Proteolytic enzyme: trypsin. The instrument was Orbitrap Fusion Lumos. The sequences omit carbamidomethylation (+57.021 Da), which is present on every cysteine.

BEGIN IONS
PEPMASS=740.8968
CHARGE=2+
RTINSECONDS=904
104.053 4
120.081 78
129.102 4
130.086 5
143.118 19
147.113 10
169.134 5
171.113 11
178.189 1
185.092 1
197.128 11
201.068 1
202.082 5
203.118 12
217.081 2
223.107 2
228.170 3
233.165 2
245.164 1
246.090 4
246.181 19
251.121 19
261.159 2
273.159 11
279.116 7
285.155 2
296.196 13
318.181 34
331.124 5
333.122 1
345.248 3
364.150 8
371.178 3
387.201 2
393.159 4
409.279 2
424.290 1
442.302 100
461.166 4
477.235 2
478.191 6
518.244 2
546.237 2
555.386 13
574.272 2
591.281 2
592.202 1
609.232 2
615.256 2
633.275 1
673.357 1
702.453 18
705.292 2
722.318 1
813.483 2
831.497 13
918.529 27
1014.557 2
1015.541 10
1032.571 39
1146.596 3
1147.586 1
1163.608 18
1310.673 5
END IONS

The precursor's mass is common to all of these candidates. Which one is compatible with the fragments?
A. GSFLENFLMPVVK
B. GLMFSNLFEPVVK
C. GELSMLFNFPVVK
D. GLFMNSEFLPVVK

Option D.

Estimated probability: 99%
Peak annotations: immonium M 104.05, immonium F 120.08, y(1)-H2O+ 129.10, y(1)-NH3+ 130.09, a(2)+ 143.12, y(1)+ 147.11, internal PV-CO 169.13, b(2)+ 171.11, internal PV 197.13, internal NS 202.08, internal SE 217.08, y(2)-H2O+ 228.17, internal LF-CO 233.17, internal MN 246.09, y(2)+ 246.18, internal FM-CO 251.12, internal LF 261.16, internal FM 279.12, internal PVV 296.20, b(3)+ 318.18, internal NSE 331.12, internal MNS 333.12, y(3)+ 345.25, internal SEF 364.15, internal FMN 393.16, internal LPVV 409.28, y(4)-H2O+ 424.29, y(4)+ 442.30, internal SEFL 477.24, internal NSEF 478.19, b(5)-NH3+ 546.24, y(5)+ 555.39, b(6)-NH3+ 633.28, y(6)+ 702.45, y(7)-H2O+ 813.48, y(7)+ 831.50, y(8)+ 918.53, y(9)-H2O+ 1014.56, y(9)-NH3+ 1015.54, y(9)+ 1032.57, y(10)+ 1163.61, y(11)+ 1310.67